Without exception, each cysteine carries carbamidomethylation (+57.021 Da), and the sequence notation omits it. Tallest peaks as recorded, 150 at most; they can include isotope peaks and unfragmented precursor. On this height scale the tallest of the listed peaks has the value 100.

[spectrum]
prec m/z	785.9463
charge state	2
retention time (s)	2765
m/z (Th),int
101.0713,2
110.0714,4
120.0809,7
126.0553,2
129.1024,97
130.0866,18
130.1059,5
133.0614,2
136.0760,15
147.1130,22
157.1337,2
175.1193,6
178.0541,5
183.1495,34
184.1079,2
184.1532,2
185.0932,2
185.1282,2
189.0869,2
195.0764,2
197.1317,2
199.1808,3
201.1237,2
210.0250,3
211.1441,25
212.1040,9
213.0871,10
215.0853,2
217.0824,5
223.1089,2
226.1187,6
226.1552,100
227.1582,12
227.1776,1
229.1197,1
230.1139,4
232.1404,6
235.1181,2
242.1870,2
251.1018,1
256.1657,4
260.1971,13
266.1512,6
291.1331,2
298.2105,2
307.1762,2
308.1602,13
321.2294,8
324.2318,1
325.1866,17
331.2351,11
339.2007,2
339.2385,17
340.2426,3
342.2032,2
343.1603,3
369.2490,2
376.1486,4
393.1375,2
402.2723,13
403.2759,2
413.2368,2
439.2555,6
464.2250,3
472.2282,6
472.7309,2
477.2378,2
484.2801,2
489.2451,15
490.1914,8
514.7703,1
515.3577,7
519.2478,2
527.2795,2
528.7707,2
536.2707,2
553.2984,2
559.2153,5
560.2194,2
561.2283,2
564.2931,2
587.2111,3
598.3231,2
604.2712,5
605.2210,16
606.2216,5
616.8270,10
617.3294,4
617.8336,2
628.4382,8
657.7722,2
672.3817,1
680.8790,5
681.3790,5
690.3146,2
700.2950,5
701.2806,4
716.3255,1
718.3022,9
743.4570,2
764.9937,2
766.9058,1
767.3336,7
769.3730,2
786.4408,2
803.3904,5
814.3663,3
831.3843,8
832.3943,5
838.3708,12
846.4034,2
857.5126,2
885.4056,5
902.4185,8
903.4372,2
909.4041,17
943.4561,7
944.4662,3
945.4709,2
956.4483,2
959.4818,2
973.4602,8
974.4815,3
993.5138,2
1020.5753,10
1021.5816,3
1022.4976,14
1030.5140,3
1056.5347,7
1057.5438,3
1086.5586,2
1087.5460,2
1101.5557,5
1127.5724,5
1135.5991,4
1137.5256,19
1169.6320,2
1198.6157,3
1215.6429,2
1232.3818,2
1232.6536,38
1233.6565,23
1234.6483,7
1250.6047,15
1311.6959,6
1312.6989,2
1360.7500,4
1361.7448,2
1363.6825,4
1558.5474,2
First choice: LPKPDYNDLLAAIK [near certain, 99%]
Modifications: none | Calculated monoisotopic mass: 1569.8766 Da | Precursor error: +0.9 ppm | Share of listed intensity explained: 50% | Bonds covered: 12 of 13 | From protein: Dynein axonemal heavy chain 7 (DNAH7, Q8WXX0) | Precursor neutral mass: 1569.878 Da | Stretches of unproven order: L1-P2
Identified fragments: 147.1130 is y1+, 260.1971 is y2+, 331.2351 is y3+, 402.2723 is y4+, 515.3577 is y5+, 628.4382 is y6+, 743.4570 is y7+, 857.5126 is y8+, 1020.5753 is y9+, 1135.5991 is y10+, 1232.6536 is y11+, 616.8270 is y11++, 1360.7500 is y12+, 680.8790 is y12++, 211.1441 is b2+, 339.2385 is b3+, 943.4561 is b8+, 472.2282 is b8++, 1056.5347 is b9+, 528.7707 is b9++, 1169.6320 is b10+, 1311.6959 is b12+, 129.1024 is y1-H2O+, 130.0866 is y1-NH3+, 242.1870 is y2-H2O+, 1215.6429 is y11-NH3+, 321.2294 is b3-H2O+, 183.1495 is a2+, 256.1657 is int(LAA), 298.2105 is int(LLA), 342.2032 is int(DLL), 343.1603 is int(NDL), 369.2490 is int(LLAA), 376.1486 is int(PDY), 413.2368 is int(DLLA), 490.1914 is int(PDYN), 605.2210 is int(PDYND), 718.3022 is int(PDYNDL), 136.0760 is imm Y, 130.1059 is y1-H2O+ M+1, 184.1532 is a2+ M+1, 340.2426 is b3+ M+1, 403.2759 is y4+ M+1, 472.7309 is b8++ M+1, 606.2216 is int(PDYND) M+1, 617.3294 is y11++ M+1, 617.8336 is y11++ M+2, 681.3790 is y12++ M+1, 944.4662 is b8+ M+1, 945.4709 is b8+ M+2, 1021.5816 is y9+ M+1, 1057.5438 is b9+ M+1, 1233.6565 is y11+ M+1, 1312.6989 is b12+ M+1, 1361.7448 is y12+ M+1

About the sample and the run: Sample organism: Homo sapiens. Digestion was done with trypsin. Fragmentation was carried out by HCD.